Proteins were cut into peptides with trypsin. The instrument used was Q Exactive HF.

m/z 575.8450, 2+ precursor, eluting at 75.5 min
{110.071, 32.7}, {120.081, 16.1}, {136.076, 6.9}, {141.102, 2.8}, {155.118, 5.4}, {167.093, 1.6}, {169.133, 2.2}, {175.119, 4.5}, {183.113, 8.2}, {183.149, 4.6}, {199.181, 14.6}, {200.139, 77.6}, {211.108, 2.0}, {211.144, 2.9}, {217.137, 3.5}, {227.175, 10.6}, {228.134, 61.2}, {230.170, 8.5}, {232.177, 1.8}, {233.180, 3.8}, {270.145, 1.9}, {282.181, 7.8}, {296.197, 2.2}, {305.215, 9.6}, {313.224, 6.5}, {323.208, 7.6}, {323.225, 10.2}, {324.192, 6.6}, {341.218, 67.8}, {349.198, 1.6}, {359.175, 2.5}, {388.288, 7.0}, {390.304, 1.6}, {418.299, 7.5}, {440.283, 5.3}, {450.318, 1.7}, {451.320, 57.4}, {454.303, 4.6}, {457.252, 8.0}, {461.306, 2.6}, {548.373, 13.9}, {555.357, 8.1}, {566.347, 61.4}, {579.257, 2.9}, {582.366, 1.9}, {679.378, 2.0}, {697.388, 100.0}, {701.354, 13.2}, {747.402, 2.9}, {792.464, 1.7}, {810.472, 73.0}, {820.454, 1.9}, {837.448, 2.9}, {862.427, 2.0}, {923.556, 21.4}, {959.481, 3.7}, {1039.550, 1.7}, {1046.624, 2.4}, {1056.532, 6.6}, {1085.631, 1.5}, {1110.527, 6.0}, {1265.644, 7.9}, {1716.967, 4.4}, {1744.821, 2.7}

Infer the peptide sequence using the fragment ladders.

In neutral form, the 2+ precursor at m/z 575.8450 has a mass of 1149.675 Da.

y series from the C-terminal end, starting value H2O + H+ (19.018):
y1 451.320: +432.302 = K(+304.21)
y2 566.347: +115.027 = D
y3 697.388: +131.041 = M
y4 810.472: +113.084 = L/I
y5 923.556: +113.084 = L/I
MH+ - last y ion: 227.13 = possibly A + R, or L/I + N, or Q + V (order not shown)

Reading from the N-terminal end, the b series starts at a proton (1.007):
b2 228.134: +227.127 = possibly A + R, or L/I + N, or Q + V (order not shown)
b3 341.218: +113.084 = L/I
b4 454.303: +113.085 = L/I
Remainder from the last b ion to MH+ minus water: 678.37 = a stretch that the mass alone does not identify

So far the sequence reads [227.127]LLMDK[TMTpro], with masses in place of the unread parts. L stands for leucine or isoleucine, which have the same mass.

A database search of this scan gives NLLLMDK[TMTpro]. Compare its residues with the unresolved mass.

Gap 227.127 -> NL (227.127)
Whole peptide: calculated 1149.675 Da, measured 1149.675.

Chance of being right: 99%
Annotation: int(LL-CO) 199.181, a2 200.139, b2-NH3 211.108, int(LL) 227.175, b2 228.134, tag ion 305.215, a3 313.224, b3-H2O 323.208, b3-NH3 324.192, b3 341.218, y1 451.320, b4 454.303, y2 566.347, y3-H2O 679.378, y3 697.388, y4-H2O 792.464, y4 810.472, y5 923.556